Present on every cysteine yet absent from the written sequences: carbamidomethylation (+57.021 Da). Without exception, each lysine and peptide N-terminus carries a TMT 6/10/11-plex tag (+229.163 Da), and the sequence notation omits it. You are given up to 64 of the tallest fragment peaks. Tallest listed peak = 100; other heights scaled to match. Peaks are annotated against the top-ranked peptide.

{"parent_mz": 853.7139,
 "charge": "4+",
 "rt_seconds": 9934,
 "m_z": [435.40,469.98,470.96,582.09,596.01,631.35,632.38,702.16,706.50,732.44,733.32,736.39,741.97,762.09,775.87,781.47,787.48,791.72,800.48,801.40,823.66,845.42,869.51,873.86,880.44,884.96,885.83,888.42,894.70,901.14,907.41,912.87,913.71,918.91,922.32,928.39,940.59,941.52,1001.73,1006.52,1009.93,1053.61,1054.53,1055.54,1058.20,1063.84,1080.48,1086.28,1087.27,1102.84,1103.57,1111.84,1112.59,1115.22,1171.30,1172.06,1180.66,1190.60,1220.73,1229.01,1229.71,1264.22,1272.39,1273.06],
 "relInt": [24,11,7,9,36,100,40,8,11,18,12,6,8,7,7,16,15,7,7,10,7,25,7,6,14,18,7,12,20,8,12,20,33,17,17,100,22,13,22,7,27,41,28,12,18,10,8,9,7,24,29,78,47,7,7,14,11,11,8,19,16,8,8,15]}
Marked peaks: 631.35 (y4), 732.44 (y5 +T), 706.50 (y11^2), 884.96 (y14^2 +NIE), 1111.84 (y18^2), 940.59 (b7), 1053.61 (b8 +L), 1190.60 (b9 +H), 596.01 (b9^2), 702.16 (b11^2 +PD), 880.44 (b14^2 +EIN), 1229.01 (b20^2), 435.40 (y6^2 or b6^2), 632.38 (y4 iso1), 941.52 (b7 iso1), 1054.53 (b8 iso1)
Top hit: NLNLNAALHPDEINIEILNDSHTPGTK, probability 99%
Modifications: only the fixed ones; Elemental formula: C143[13C]8H245N39[15N]2O48; Calculated mass: 3410.8200 Da; Bond coverage: 10 of 26; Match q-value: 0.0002; Source protein: Ubiquitin carboxyl-terminal hydrolase 16 (USP16, Q9Y5T5); Protein positions: 578-604; Stretches of unproven order: N1-A7, P10-D11, E12-I13, I15-E16, I17-D20, S21-H22, P24-K27

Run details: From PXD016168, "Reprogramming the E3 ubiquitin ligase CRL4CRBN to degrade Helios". Sampled organism(s): Homo sapiens. Sample conditions: run type: fraction series; strain: Jurkat; material: cells; health: T-cell acute lymphoblastic leukemia cell line; time: 4 hours; tmt channels: vehicle (DMSO) x3, ALV1 1 µM, ALV2 1 µM; fraction: 1. The protease here was trypsin. Fragmentation was carried out by CID, with Orbitrap Fusion Lumos as the instrument. Low-resolution MS/MS; allow 0.5 m/z on fragment masses.